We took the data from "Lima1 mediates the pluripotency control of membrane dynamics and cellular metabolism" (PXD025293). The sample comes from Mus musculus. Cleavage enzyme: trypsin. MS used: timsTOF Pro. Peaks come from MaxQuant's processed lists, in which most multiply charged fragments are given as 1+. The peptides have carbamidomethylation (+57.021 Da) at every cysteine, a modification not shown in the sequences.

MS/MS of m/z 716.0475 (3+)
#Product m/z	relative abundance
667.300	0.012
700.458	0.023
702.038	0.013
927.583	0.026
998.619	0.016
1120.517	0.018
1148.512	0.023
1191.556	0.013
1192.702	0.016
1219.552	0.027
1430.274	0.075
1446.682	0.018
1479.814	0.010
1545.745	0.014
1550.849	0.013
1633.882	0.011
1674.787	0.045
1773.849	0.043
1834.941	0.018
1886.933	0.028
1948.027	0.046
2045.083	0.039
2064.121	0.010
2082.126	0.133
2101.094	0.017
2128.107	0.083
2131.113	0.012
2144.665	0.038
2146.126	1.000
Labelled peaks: 700.46 y6; 927.58 y8; 998.62 y9; 1192.70 y11; 1479.81 y14; 1550.85 y15; 1834.94 y17; 1948.03 y18; 2045.08 y19; 1148.51 b11; 1219.55 b12; 667.30 b13(2+); 1446.68 b14; 1545.75 b15; 1674.79 b16; 1773.85 b17; 1886.93 b18; 1633.88 y16-CH4SO; 1120.52 a11; 1191.56 a12; 2146.13 precursor
Call: TPLHM[Oxidation]AASEGHANIVEVLLK
Reliability: 0.99
Other possibilities: none in contention
Calculated monoisotopic mass: 2145.1252 Da
Precursor mass error: -2.1 ppm
Explained intensity: 79%
Cleavages seen: 14 of 19
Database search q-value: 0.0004
Protein: GA-binding protein subunit beta-1 (Gabpb1, Q00420)
Species: Mus musculus
Measured neutral mass: 2145.121 Da
Order taken from the database: H4-M5, A7-E9, G10-H11, L19-K20